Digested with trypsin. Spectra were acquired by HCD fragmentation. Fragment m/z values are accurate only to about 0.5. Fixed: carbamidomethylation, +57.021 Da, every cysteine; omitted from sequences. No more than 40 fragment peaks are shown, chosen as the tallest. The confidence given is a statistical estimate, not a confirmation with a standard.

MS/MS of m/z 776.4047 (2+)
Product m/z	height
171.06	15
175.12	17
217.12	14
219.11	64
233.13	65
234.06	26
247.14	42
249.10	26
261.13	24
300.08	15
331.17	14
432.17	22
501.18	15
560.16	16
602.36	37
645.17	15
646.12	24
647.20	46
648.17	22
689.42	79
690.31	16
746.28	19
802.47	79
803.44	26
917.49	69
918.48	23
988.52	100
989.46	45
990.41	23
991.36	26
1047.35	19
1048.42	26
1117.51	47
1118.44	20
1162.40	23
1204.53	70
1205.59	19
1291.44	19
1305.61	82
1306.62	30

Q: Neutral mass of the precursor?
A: Mass (neutral) 1550.795 Da, computed as (m/z − 1.00728) × 2.

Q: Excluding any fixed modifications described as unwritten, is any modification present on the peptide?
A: No, nothing to report.

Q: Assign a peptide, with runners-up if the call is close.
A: VFTSEADLSGITGVR (confidence 99%)

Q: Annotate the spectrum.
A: y1 175.12 | a2 219.11 | b2 247.14 | y3 331.17 | y4 432.17 | y6 602.36 | y7 689.42 | y7 isotope 690.31 | y8 802.47 | y8 isotope 803.44 | y9 917.49 | y9 isotope 918.48 | y10 988.52 | y10 isotope 989.46 | y11 1117.51 | y11 isotope 1118.44 | y12 1204.53 | y12 isotope 1205.59 | y13 1305.61 | y13 isotope 1306.62

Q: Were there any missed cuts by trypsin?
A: No missed cleavages.